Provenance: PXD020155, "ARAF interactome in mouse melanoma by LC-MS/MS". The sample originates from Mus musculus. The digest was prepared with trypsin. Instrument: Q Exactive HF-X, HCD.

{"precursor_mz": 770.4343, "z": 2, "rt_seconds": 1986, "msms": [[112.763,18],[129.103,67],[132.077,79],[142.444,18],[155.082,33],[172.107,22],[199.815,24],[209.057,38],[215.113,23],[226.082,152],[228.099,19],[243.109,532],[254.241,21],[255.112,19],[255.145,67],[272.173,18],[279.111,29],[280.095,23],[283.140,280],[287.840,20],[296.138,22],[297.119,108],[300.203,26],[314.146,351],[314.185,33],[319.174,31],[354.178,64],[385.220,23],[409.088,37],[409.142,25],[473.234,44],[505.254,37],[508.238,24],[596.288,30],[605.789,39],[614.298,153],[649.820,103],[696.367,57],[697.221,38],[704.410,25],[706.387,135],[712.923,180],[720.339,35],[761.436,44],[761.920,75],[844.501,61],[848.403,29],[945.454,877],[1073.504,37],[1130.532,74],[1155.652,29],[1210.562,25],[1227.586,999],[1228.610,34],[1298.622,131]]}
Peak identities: y1-H2O 129.10; b3 385.22; b6 696.37; y12-NH3^2 704.41; y12^2 712.92; parent-H2O^2 761.44; parent-NH3^2 761.92; y7 844.50; y10 1155.65
Top candidate: DLRPVDNRQSVLK, probability 0.90
Chemical formula: C65H114N22O21; Theoretical neutral mass: 1538.8529 Da; Precursor error: +0.8 ppm; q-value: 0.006; Observed mass: 1538.854 Da; Stretches of unproven order: L2-R3, P4-D6, N7-K13
Further peaks fit a co-eluting peptide: NQAPGQPGASQWGSR, 2+, precursor 770.87. Ions: b2 243.11; b3 314.15; y3 319.17; y4 505.25; y6 720.34; y8 848.40; y9 945.45; y11 1130.53; y12 1227.59; y13 1298.62